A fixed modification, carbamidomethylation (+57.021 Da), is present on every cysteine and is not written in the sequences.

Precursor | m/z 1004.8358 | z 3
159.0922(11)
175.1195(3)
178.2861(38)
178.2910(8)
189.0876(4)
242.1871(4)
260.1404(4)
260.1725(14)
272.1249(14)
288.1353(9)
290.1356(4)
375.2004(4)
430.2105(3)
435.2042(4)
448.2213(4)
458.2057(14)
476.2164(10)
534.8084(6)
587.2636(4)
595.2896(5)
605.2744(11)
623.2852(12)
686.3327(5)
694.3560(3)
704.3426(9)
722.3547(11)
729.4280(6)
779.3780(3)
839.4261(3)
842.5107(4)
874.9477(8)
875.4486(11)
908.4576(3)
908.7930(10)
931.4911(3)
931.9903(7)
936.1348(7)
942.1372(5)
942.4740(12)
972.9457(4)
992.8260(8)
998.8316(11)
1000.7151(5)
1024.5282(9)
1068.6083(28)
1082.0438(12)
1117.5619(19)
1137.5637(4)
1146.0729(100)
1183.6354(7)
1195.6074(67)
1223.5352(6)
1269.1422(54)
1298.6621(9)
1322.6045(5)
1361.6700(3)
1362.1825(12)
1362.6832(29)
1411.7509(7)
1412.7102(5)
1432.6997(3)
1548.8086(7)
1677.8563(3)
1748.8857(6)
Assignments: no assignments
Leading candidate: no peptide assigned

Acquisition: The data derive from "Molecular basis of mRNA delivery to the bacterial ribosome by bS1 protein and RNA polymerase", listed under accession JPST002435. Material from Escherichia coli was analysed. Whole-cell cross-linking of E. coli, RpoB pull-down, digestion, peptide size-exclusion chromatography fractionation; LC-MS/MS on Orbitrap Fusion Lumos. Conditions of this sample: fraction: peptide SEC fraction 6. Cleavage enzyme: trypsin. Mass spectrometer Orbitrap Fusion Lumos, fragmentation HCD.